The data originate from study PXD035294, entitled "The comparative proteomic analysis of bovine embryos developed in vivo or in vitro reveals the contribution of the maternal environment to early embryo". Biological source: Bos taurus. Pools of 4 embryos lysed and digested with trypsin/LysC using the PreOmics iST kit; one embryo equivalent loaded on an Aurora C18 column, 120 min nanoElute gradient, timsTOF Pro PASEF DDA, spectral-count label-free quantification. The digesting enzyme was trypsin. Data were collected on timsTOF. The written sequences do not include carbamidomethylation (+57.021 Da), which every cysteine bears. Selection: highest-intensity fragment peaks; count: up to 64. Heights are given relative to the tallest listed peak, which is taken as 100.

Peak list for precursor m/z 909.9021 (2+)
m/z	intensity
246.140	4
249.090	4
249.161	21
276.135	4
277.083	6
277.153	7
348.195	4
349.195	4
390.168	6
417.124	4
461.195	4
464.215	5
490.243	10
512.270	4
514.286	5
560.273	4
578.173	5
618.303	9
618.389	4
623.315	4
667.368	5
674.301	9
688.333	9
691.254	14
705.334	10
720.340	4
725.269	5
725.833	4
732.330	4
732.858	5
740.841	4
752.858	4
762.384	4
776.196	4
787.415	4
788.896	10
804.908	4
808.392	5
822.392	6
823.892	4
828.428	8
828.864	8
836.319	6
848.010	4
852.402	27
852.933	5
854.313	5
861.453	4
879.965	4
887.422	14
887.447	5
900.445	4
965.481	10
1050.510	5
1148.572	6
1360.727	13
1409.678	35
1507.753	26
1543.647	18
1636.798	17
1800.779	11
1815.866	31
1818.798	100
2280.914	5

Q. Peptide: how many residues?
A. Length: 15 residues.

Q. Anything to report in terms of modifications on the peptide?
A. Yes, it carries oxidation on M5.

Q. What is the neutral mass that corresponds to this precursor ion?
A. M = (m/z − 1.00728) × 2 = 1817.790 Da.

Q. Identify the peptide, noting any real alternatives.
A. YLADM(+15.99)DELFSQVDEK - 99%

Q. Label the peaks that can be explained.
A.
* 249.161 = a2
* 277.153 = b2
* 490.243 = y4
* 618.303 = y5
* 705.334 = y6
* 725.269 = b6
* 852.402 = y7
* 854.313 = b7
* 965.481 = y8
* 1543.647 = b13
* 1818.798 = p

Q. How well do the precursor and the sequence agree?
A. A theoretical m/z of 909.9087 puts the error at -7.3 ppm.

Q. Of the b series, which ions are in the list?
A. b2, b6, b7 and b13.

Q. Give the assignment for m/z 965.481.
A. You are looking at y8 at m/z 965.481, which corresponds to the last 8 residues (LFSQVDEK), charge 1+.

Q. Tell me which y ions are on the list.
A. y4, y5, y6, y7 and y8.